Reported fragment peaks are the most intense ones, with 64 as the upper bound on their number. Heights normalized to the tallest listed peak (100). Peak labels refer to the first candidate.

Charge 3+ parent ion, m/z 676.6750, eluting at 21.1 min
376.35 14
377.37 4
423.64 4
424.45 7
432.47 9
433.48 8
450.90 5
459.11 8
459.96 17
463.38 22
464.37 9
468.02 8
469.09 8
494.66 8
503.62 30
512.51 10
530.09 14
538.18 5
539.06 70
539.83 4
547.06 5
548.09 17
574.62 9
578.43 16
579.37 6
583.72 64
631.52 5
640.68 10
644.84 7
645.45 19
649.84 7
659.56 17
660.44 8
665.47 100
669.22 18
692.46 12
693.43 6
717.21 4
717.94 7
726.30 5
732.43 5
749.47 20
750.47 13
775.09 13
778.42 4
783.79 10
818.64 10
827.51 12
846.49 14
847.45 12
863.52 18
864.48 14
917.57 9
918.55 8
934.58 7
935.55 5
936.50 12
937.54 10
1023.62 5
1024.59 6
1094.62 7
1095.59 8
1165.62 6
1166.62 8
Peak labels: 376.35 y1 +K(+229.16), 463.38 y2 +S, 578.43 y3 +D, 692.46 y4 +N, 749.47 y5 +G, 863.52 y6 +N, 432.47 y6²⁺, 934.58 y7 +A, 547.06 y9²⁺ +SA, 778.42 b5, 936.50 b7 +SA, 1023.62 b8 +S, 512.51 b8²⁺, 1094.62 b9 +A, 548.09 b9²⁺, 1165.62 b10 +A, 583.72 b10²⁺, 640.68 b11²⁺ +N, 669.22 b12²⁺ +G, 732.43 y5-NH3, 846.49 y6-NH3, 539.06 b9-H2O²⁺, 631.52 b11-H2O²⁺, 503.62 y8²⁺ or b8-H2O²⁺, 377.37 y1 iso1, 464.37 y2 iso1, 579.37 y3 iso1, 693.43 y4 iso1, 935.55 y7 iso1
What it could be:
1. (+229.16)-IM(+15.99)SSNSASAANGNDSK(+229.16), 99%
Modified residues: a TMT 6/10/11-plex tag on the N-terminus, oxidation on M2 and a TMT 6/10/11-plex tag on K16 | Elemental formula: C75[13C]8H140N22[15N]2O32S | Calculated mass: 2026.9995 Da | Error: +1.8 ppm | Bond coverage: 10 of 15 | Source protein: Polypyrimidine tract-binding protein 1 (PTBP1, P26599) | Protein positions: 30-45 | Taxon: Homo sapiens | Precursor neutral mass: 2027.003 Da

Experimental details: The material is from Homo sapiens. Conditions of this sample: run type: fraction series; strain: Jurkat; material: cells; health: T-cell acute lymphoblastic leukemia cell line; time: 4 hours; tmt channels: vehicle (DMSO) x3, ALV1 1 µM, ALV2 1 µM; fraction: 12. Enzyme: trypsin. Spectra from Orbitrap Fusion Lumos, fragmentation method CID. MS2 resolution: low (0.5 m/z tolerance).